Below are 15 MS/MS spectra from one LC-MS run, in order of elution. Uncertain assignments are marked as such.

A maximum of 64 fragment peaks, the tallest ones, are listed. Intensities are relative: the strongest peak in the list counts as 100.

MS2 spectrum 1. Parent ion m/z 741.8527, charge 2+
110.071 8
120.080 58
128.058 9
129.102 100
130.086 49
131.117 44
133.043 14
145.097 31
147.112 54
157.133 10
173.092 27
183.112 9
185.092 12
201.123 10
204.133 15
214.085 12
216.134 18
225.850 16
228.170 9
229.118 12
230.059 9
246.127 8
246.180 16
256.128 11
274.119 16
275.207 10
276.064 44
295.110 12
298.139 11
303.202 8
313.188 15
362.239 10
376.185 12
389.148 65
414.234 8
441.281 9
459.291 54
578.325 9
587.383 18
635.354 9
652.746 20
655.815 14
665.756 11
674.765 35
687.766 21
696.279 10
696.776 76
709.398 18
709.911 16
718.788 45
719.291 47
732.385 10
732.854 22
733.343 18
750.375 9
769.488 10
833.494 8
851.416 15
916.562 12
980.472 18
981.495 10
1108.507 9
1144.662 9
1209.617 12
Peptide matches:
  TATTQETD[+57.0215]GFQVK, 0.30
Matched peaks: {"147.112": "y1", "246.180": "y2", "578.325": "y5", "750.375": "y6", "851.416": "y7", "980.472": "y8", "1108.507": "y9", "655.815": "y11++", "173.092": "b2", "733.343": "b7", "129.102": "y1-H2O", "130.086": "y1-NH3", "228.170": "y2-H2O", "256.128": "b3-H2O", "145.097": "a2", "732.854": "p-H2O++", "120.080": "imm. F"}

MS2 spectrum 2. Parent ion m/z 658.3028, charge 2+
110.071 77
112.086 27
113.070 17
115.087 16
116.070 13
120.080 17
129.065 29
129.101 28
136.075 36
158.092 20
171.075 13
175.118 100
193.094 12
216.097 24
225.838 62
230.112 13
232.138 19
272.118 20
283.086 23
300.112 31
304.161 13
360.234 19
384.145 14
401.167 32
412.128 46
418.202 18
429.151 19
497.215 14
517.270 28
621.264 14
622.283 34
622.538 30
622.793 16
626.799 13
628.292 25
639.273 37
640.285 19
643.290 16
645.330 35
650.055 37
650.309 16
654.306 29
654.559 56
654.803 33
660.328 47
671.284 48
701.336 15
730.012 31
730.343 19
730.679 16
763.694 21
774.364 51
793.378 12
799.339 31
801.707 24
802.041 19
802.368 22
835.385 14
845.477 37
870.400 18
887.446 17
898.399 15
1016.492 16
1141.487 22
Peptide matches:
  C[+39.9949]REIEQVNER, 0.75
Matched peaks: {"175.118": "y1", "304.161": "y2", "418.202": "y3", "517.270": "y4", "645.330": "y5", "774.364": "y6", "887.446": "y7", "1016.492": "y8", "300.112": "b2", "429.151": "b3", "671.284": "b5", "799.339": "b6", "898.399": "b7", "1141.487": "b9", "158.092": "y1-NH3", "628.292": "y5-NH3", "283.086": "b2-NH3", "412.128": "b3-NH3", "272.118": "a2", "112.086": "imm. R-NH3"}

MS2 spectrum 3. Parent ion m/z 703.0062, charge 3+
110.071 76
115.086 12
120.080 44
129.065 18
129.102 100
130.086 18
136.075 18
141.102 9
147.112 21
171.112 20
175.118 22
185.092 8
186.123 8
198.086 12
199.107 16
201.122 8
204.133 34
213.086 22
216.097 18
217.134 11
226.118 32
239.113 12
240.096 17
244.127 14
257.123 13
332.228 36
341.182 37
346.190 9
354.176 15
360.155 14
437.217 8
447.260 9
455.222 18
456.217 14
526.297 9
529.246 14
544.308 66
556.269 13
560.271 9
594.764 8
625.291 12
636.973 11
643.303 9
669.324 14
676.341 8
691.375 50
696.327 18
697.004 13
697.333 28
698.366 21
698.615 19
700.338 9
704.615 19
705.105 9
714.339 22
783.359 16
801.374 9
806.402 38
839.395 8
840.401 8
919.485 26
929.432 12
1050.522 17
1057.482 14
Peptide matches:
  TPQQTSASQQMLN[+0.9840]FPDKGK, 0.85
  PTQQTSASQQMLN[+0.9840]FPDKGK, 0.15
The order of two neighbouring residues is in doubt.
Mods: deamidation on N13
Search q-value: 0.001
From protein: SWI/SNF complex subunit SMARCC2 (SMARCC2, Q8TAQ2)
Matched peaks (best match): {"147.112": "y1", "204.133": "y2", "332.228": "y3", "544.308": "y5", "691.375": "y6", "346.190": "y6++", "806.402": "y7", "919.485": "y8", "1050.522": "y9", "697.333": "y12++", "636.973": "y17+++", "669.324": "y18+++", "199.107": "b2", "455.222": "b4", "556.269": "b5", "643.303": "b6", "714.339": "b7", "801.374": "b8", "929.432": "b9", "1057.482": "b10", "129.102": "y1-H2O", "130.086": "y1-NH3", "186.123": "y2-H2O", "526.297": "y5-H2O", "437.217": "b4-H2O", "625.291": "b6-H2O", "696.327": "b7-H2O", "783.359": "b8-H2O", "171.112": "a2", "697.004": "p-H2O+++", "185.092": "internal PD-CO", "198.086": "internal SQ-H2O", "213.086": "internal PD", "216.097": "internal SQ", "226.118": "internal PQ", "244.127": "internal DK", "257.123": "internal QQ", "341.182": "internal PDK", "354.176": "internal PQQ", "360.155": "internal MLN[+0.9840]", "120.080": "imm. F"}

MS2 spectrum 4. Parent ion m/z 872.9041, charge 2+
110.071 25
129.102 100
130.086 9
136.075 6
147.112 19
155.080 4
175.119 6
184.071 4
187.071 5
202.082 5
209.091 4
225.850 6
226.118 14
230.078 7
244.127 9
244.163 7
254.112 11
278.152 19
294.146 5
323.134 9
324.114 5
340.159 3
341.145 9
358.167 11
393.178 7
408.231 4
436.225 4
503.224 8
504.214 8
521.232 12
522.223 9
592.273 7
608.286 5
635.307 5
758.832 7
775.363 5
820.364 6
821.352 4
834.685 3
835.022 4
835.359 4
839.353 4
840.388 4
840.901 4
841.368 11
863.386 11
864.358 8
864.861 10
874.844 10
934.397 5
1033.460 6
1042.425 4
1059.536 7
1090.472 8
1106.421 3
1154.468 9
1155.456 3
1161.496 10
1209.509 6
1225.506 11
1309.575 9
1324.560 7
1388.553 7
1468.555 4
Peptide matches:
  LNAHFEVNPDC[+57.0215]SVSR, 0.75
Matched peaks: {"175.119": "y1", "608.286": "y5", "820.364": "y7", "934.397": "y8", "1033.460": "y9", "1309.575": "y11", "436.225": "b4", "408.231": "a4", "110.071": "imm. H"}

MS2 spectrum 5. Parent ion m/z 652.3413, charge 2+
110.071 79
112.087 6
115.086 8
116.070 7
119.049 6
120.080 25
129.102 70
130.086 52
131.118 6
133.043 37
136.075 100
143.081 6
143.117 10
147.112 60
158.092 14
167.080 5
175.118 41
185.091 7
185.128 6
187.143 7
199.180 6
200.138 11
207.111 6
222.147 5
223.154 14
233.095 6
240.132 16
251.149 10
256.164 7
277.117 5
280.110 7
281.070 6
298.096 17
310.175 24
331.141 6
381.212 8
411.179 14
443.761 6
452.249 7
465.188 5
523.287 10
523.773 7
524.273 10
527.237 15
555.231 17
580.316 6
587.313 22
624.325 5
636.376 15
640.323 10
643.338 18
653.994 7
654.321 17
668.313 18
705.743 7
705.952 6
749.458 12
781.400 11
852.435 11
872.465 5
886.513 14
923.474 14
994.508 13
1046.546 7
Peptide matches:
  GSLC[+57.0215]HILAAAYK, 0.99
Mods: carbamidomethylation on C4
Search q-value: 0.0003
From protein: SWI/SNF complex subunit SMARCC2 (SMARCC2, Q8TAQ2)
Matched peaks: {"147.112": "y1", "310.175": "y2", "381.212": "y3", "452.249": "y4", "523.287": "y5", "636.376": "y6", "749.458": "y7", "886.513": "y8", "443.761": "y8++", "1046.546": "y9", "523.773": "y9++", "580.316": "y10++", "555.231": "b5", "668.313": "b6", "781.400": "b7", "852.435": "b8", "923.474": "b9", "994.508": "b10", "129.102": "y1-H2O", "130.086": "y1-NH3", "240.132": "b3-H2O", "527.237": "a5", "640.323": "a6", "643.338": "p-H2O++", "115.086": "internal AA-CO", "143.081": "internal AA", "185.128": "internal LA", "223.154": "internal HI-CO", "251.149": "internal HI", "256.164": "internal LAA", "298.096": "internal C[+57.0215]H", "411.179": "internal LC[+57.0215]H", "110.071": "imm. H", "133.043": "imm. C(cam)", "136.075": "imm. Y"}

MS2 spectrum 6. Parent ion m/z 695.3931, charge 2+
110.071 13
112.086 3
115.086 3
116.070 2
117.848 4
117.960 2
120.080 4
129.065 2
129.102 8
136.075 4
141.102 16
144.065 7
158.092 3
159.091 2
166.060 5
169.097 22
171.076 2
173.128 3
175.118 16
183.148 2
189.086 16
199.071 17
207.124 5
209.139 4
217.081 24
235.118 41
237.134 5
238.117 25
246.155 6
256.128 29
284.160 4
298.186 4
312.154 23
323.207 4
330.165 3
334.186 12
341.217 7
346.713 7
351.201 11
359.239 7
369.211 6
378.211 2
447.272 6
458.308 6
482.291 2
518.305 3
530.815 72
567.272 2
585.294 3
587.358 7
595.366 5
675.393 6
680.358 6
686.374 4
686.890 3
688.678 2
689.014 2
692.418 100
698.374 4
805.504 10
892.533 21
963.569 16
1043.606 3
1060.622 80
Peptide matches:
  DTLPASIPHVIAR, 0.99
Mods: none
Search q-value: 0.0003
From protein: Actin-related protein 8 (ACTR8, Q9H981)
Matched peaks: {"175.118": "y1", "246.155": "y2", "359.239": "y3", "458.308": "y4", "595.366": "y5", "692.418": "y6", "346.713": "y6++", "805.504": "y7", "892.533": "y8", "963.569": "y9", "482.291": "y9++", "1060.622": "y10", "530.815": "y10++", "587.358": "y11++", "217.081": "b2", "330.165": "b3", "698.374": "b7", "158.092": "y1-NH3", "675.393": "y6-NH3", "1043.606": "y10-NH3", "199.071": "b2-H2O", "312.154": "b3-H2O", "567.272": "b6-H2O", "680.358": "b7-H2O", "189.086": "a2", "141.102": "internal PA-CO", "169.097": "internal PA", "207.124": "internal PH-CO", "209.139": "internal HV-CO", "235.118": "internal PH", "237.134": "internal HV", "238.117": "internal PAS-H2O", "256.128": "internal PAS", "334.186": "internal PHV", "369.211": "internal LPAS", "447.272": "internal IPHV", "518.305": "internal PHVIA", "110.071": "imm. H", "112.086": "imm. R-NH3"}

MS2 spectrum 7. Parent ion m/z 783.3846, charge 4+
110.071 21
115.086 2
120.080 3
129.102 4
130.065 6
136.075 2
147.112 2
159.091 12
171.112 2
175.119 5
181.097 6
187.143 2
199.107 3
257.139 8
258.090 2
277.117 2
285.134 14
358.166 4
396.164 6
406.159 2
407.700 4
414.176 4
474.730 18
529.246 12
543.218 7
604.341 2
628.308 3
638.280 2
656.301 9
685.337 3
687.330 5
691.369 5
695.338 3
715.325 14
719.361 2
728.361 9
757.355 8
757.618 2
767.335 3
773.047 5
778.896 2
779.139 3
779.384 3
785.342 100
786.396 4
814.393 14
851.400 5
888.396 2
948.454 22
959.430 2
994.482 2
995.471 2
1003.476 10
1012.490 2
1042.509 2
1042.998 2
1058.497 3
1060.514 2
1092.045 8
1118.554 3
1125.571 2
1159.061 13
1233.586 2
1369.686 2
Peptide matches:
  [+43.0058]-RNSQWVPTLPNSSHHLDAVPC[+57.0215]STTINR, 0.75
Matched peaks: {"175.119": "y1", "604.341": "y5", "691.369": "y6", "851.400": "y7", "948.454": "y8", "474.730": "y8++", "1118.554": "y10", "1233.586": "y11", "1003.476": "y18++", "1159.061": "y21++", "773.047": "y21+++", "529.246": "b4", "715.325": "b5", "358.166": "b5++", "814.393": "b6", "407.700": "b6++", "1012.490": "b8", "1125.571": "b9", "1042.509": "b18++", "695.338": "b18+++", "1092.045": "b19++", "728.361": "b19+++", "994.482": "b8-H2O", "995.471": "b8-NH3", "687.330": "a5", "786.396": "a6", "171.112": "internal AV", "181.097": "internal PT-H2O", "199.107": "internal PT", "258.090": "internal PC[+57.0215]", "110.071": "imm. H", "159.091": "imm. W"}

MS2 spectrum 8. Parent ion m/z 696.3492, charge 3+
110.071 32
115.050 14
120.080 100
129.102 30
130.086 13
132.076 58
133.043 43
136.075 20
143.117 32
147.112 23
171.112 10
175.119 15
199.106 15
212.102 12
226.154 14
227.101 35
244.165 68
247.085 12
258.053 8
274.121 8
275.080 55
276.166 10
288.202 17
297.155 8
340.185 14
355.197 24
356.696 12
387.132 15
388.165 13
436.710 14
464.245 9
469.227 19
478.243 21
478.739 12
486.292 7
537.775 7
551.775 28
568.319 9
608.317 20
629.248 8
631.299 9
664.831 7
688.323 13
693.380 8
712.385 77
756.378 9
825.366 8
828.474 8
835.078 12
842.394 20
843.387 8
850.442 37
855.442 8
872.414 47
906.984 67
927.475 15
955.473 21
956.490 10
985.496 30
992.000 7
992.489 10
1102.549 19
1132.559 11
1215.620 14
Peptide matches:
  NC[+57.0215]LSRPNIFLC[+57.0215]PEIEPK, 0.99
Mods: carbamidomethylation on C2 and carbamidomethylation on C11
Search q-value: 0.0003
From protein: SWI/SNF complex subunit SMARCC2 (SMARCC2, Q8TAQ2)
Matched peaks: {"147.112": "y1", "244.165": "y2", "486.292": "y4", "712.385": "y6", "356.696": "y6++", "872.414": "y7", "436.710": "y7++", "985.496": "y8", "1132.559": "y9", "850.442": "y14++", "906.984": "y15++", "275.080": "b2", "388.165": "b3", "631.299": "b5", "842.394": "b7", "955.473": "b8", "478.243": "b8++", "1102.549": "b9", "551.775": "b9++", "1215.620": "b10", "608.317": "b10++", "129.102": "y1-H2O", "130.086": "y1-NH3", "226.154": "y2-H2O", "355.197": "y3-H2O", "258.053": "b2-NH3", "825.366": "b7-NH3", "247.085": "a2", "927.475": "a8", "199.106": "internal PE-CO", "212.102": "internal PN", "227.101": "internal PE", "274.121": "internal C[+57.0215]L", "340.185": "internal PEI", "387.132": "internal C[+57.0215]PE", "469.227": "internal PEIE", "120.080": "imm. F", "133.043": "imm. C(cam)"}

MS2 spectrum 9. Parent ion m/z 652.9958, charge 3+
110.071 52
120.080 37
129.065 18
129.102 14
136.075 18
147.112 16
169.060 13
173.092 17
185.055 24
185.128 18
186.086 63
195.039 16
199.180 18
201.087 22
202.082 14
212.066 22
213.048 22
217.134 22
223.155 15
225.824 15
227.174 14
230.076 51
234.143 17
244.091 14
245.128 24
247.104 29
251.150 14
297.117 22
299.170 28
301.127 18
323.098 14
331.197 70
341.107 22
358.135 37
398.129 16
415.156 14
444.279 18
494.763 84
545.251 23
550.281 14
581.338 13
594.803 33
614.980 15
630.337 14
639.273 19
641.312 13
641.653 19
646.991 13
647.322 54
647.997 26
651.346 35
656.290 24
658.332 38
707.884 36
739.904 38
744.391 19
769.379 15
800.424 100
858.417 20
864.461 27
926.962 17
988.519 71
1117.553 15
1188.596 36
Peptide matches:
  N[+0.9840]NQGQLIAEPFYHLPSK, 0.60
  NN[+0.9840]QGQLIAEPFYHLPSK, 0.40
Too few site-determining ions to place the modification firmly.
From protein: Protein polybromo-1 (PBRM1, Q86U86)
Matched peaks (best match): {"147.112": "y1", "234.143": "y2", "331.197": "y3", "444.279": "y4", "581.338": "y5", "744.391": "y6", "988.519": "y8", "494.763": "y8++", "1117.553": "y9", "1188.596": "y10", "594.803": "y10++", "651.346": "y11++", "707.884": "y12++", "800.424": "y14++", "864.461": "y15++", "230.076": "b2", "358.135": "b3", "415.156": "b4", "656.290": "b6", "769.379": "b7", "129.102": "y1-H2O", "550.281": "y9-H2O++", "212.066": "b2-H2O", "213.048": "b2-NH3", "341.107": "b3-NH3", "398.129": "b4-NH3", "639.273": "b6-NH3", "202.082": "a2", "646.991": "p-H2O+++", "647.322": "p-NH3+++", "173.092": "internal AE-CO", "185.128": "internal IA", "186.086": "internal QG", "199.180": "internal LI-CO", "201.087": "internal AE", "217.134": "internal PF-CO", "223.155": "internal HL-CO", "227.174": "internal LI", "245.128": "internal PF", "251.150": "internal HL", "299.170": "internal GQL", "301.127": "internal YH", "545.251": "internal PFYH", "658.332": "internal PFYHL", "110.071": "imm. H", "120.080": "imm. F", "136.075": "imm. Y"}

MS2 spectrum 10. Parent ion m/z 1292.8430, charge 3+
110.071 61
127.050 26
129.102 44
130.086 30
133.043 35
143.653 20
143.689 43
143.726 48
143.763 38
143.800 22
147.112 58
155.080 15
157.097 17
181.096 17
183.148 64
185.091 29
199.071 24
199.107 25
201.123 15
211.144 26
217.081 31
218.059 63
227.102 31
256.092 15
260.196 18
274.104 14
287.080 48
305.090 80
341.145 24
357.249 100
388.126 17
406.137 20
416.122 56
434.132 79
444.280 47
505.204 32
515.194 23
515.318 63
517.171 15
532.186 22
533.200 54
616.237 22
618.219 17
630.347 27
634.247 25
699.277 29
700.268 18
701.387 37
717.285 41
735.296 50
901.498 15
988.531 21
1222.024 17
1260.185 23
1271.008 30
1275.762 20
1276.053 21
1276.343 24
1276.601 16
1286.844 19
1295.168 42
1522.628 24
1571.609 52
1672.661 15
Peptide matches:
  C[+57.0215]GSEVTTPENSSSPGMMDMHDDNS[+79.9663]NQSSIADASPIK, 0.50
  C[+57.0215]GSEVTTPENSSS[+79.9663]PGMMDMHDDNSNQSSIADASPIK, 0.20
Too few site-determining ions to place the modification firmly.
Matched peaks (best match): {"147.112": "y1", "260.196": "y2", "357.249": "y3", "444.280": "y4", "515.318": "y5", "630.347": "y6", "701.387": "y7", "901.498": "y9", "988.531": "y10", "1271.008": "y23++", "1571.609": "y29++", "1672.661": "y31++", "218.059": "b2", "305.090": "b3", "434.132": "b4", "533.200": "b5", "634.247": "b6", "735.296": "b7", "129.102": "y1-H2O", "130.086": "y1-NH3", "1222.024": "y23-H3PO4++", "1522.628": "y29-H3PO4++", "287.080": "b3-H2O", "416.122": "b4-H2O", "515.194": "b5-H2O", "616.237": "b6-H2O", "717.285": "b7-H2O", "133.043": "a1", "406.137": "a4", "505.204": "a5", "1260.185": "p-H3PO4+++", "1286.844": "p-H2O+++", "155.080": "internal PG", "157.097": "internal SP-CO", "181.096": "internal TP-H2O", "183.148": "internal PI-CO", "185.091": "internal SP", "199.071": "internal SE-H2O", "199.107": "internal TP", "201.123": "internal VT", "211.144": "internal PI", "217.081": "internal SE", "227.102": "internal PE", "256.092": "internal GSE-H2O", "274.104": "internal GSE", "341.145": "internal PEN", "532.186": "internal PGMMD", "110.071": "imm. H"}

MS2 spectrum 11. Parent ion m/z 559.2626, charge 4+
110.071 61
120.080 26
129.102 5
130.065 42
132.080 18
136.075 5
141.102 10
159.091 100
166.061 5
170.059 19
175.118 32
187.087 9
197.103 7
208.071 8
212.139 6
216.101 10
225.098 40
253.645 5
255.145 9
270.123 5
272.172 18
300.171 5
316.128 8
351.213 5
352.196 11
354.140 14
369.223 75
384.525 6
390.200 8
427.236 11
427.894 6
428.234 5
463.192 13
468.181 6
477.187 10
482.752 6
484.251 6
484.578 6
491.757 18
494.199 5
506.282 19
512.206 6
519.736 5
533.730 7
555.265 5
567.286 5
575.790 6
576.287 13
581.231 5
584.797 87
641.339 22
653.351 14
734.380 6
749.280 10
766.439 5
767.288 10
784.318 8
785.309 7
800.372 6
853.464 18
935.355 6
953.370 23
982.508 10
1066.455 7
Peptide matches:
  SHEGTS[-18.0106]GEWIWESLFHPPR, 0.45
  SHEGTSGE[-18.0106]WIWESLFHPPR, 0.30
  SHEGT[-18.0106]SGEWIWESLFHPPR, 0.10
Too few site-determining ions to place the modification firmly.
From protein: AT-rich interactive domain-containing protein 2 (ARID2, Q68CP9)
Matched peaks (best match): {"175.118": "y1", "272.172": "y2", "369.223": "y3", "506.282": "y4", "253.645": "y4++", "653.351": "y5", "766.439": "y6", "853.464": "y7", "427.236": "y7++", "982.508": "y8", "491.757": "y8++", "584.797": "y9++", "390.200": "y9+++", "641.339": "y10++", "427.894": "y10+++", "734.380": "y11++", "225.098": "b2", "354.140": "b3", "512.206": "b5", "581.231": "b6", "767.288": "b8", "953.370": "b9", "477.187": "b9++", "1066.455": "b10", "533.730": "b10++", "255.145": "y2-NH3", "351.213": "y3-H2O", "352.196": "y3-NH3", "482.752": "y8-H2O++", "575.790": "y9-H2O++", "576.287": "y9-NH3++", "494.199": "b5-H2O", "749.280": "b8-H2O", "935.355": "b9-H2O", "468.181": "b9-H2O++", "197.103": "a2", "300.171": "internal WI", "316.128": "internal EW", "110.071": "imm. H", "120.080": "imm. F", "159.091": "imm. W"}

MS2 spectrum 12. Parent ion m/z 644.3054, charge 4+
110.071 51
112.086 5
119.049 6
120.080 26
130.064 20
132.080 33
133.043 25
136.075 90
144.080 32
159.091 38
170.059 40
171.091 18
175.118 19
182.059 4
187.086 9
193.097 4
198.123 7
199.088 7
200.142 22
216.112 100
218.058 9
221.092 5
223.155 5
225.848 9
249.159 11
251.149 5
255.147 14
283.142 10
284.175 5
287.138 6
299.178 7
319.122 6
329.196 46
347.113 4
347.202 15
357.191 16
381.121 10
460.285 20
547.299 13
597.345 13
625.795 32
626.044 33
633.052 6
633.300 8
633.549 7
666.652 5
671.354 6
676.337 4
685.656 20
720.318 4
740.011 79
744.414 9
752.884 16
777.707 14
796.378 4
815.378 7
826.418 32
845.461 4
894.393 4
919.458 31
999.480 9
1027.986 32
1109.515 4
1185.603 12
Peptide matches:
  [+57.0215]-WLYGC[+57.0215]WFYRPNETFHLATR, 0.30
Matched peaks: {"175.118": "y1", "347.202": "y3", "460.285": "y4", "597.345": "y5", "299.178": "y5++", "744.414": "y6", "845.461": "y7", "1185.603": "y10", "671.354": "y11++", "752.884": "y12++", "826.418": "y13++", "919.458": "y14++", "999.480": "y15++", "666.652": "y15+++", "1027.986": "y16++", "685.656": "y16+++", "1109.515": "y17++", "740.011": "y17+++", "777.707": "y18+++", "357.191": "b2", "216.112": "a1", "329.196": "a2", "193.097": "internal YG-CO", "218.058": "internal GC[+57.0215]", "221.092": "internal YG", "223.155": "internal HL-CO", "251.149": "internal HL", "381.121": "internal YGC[+57.0215]", "110.071": "imm. H", "112.086": "imm. R-NH3", "120.080": "imm. F", "133.043": "imm. C(cam)", "136.075": "imm. Y", "159.091": "imm. W"}

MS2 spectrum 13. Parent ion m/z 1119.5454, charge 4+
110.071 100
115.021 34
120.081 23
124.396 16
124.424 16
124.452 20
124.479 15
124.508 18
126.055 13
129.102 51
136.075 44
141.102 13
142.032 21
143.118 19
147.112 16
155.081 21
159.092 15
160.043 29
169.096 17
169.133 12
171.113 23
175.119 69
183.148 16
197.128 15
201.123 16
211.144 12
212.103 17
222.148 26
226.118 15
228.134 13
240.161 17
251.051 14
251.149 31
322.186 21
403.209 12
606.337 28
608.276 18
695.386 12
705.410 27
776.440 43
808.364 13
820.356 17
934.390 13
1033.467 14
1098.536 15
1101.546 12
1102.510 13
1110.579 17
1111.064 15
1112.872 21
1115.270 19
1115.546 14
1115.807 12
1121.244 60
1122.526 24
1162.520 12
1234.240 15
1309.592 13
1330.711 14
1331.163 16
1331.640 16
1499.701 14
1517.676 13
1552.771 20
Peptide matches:
  AVVAQHVAPPPGIVEIDSEKFAC[+57.0215]QWLNAHFEVNPDC[+57.0215]SVSR picked at isotope +1, 0.85
Mods: carbamidomethylation on C23 and carbamidomethylation on C36
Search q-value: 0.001
From protein: AT-rich interactive domain-containing protein 2 (ARID2, Q68CP9)
Matched peaks: {"175.119": "y1", "608.276": "y5", "820.356": "y7", "934.390": "y8", "1033.467": "y9", "1162.520": "y10", "1309.592": "y11", "1517.676": "y13", "171.113": "b2", "606.337": "b6", "705.410": "b7", "776.440": "b8", "143.118": "a2", "110.071": "imm. H", "120.081": "imm. F", "159.092": "imm. W"}

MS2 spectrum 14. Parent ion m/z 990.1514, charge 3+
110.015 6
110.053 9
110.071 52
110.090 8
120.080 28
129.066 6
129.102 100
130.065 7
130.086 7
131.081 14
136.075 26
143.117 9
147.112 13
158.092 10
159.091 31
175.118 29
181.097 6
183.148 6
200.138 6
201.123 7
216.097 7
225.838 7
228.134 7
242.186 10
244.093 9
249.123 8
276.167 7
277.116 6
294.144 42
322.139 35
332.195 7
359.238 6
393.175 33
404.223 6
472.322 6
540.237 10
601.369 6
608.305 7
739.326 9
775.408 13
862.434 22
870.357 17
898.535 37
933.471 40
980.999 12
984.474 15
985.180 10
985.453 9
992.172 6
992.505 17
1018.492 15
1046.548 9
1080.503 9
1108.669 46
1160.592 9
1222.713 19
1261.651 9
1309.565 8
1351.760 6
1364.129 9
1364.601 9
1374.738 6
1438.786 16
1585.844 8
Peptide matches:
  KEN[+0.9840]C[+57.0215]TLQFESAWVLTNIASGNSLQTR, 0.65
  KENC[+57.0215]TLQ[+0.9840]FESAWVLTNIASGNSLQTR, 0.15
Too few site-determining ions to place the modification firmly.
Matched peaks (best match): {"175.118": "y1", "276.167": "y2", "404.223": "y3", "775.408": "y7", "862.434": "y8", "933.471": "y9", "1046.548": "y10", "1160.592": "y11", "1261.651": "y12", "1374.738": "y13", "1309.565": "b11", "1018.492": "b17++", "158.092": "y1-NH3", "739.326": "b12-H2O++", "984.474": "p-NH3+++", "216.097": "internal ASG", "120.080": "imm. F", "159.091": "imm. W"}

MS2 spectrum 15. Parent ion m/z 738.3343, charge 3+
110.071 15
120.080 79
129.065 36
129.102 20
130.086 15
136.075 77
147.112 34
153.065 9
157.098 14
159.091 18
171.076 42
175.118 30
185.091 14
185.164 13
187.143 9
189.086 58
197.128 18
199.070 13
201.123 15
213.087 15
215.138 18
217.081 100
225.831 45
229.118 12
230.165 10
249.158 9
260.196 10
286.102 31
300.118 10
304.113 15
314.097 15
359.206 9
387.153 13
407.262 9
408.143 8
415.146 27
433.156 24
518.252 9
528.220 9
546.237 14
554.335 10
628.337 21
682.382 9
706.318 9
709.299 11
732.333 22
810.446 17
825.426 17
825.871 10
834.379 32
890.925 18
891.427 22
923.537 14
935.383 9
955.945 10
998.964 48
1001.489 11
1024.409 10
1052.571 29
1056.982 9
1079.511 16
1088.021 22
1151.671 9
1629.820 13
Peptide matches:
  TDSEIYEDAVELQQFFIK, carrying a calcium ion in place of two protons (+37.947 Da) at an undetermined site, 0.90
From protein: Protein polybromo-1 (PBRM1, Q86U86)
Matched peaks: {"147.112": "y1", "260.196": "y2", "407.262": "y3", "554.335": "y4", "682.382": "y5", "810.446": "y6", "923.537": "y7", "1052.571": "y8", "834.379": "y13++", "890.925": "y14++", "998.964": "y16++", "217.081": "b2", "304.113": "b3", "433.156": "b4", "546.237": "b5", "709.299": "b6", "129.102": "y1-H2O", "130.086": "y1-NH3", "825.871": "y13-NH3++", "199.070": "b2-H2O", "286.102": "b3-H2O", "415.146": "b4-H2O", "528.220": "b5-H2O", "189.086": "a2", "732.333": "p-H2O+++", "201.123": "internal VE-CO", "229.118": "internal VE", "120.080": "imm. F", "136.075": "imm. Y", "891.427": "y14++ isotope"}

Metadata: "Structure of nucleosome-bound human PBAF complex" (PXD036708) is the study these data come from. Organism(s): Homo sapiens. Conditions of this sample: strain: Expi293F; material: purified recombinant PBAF complex bound to acetylated nucleosome; treatment: DSS cross-linking with ADP-BeF3. Digestion was done with trypsin. Instrument and fragmentation method: Q Exactive, HCD.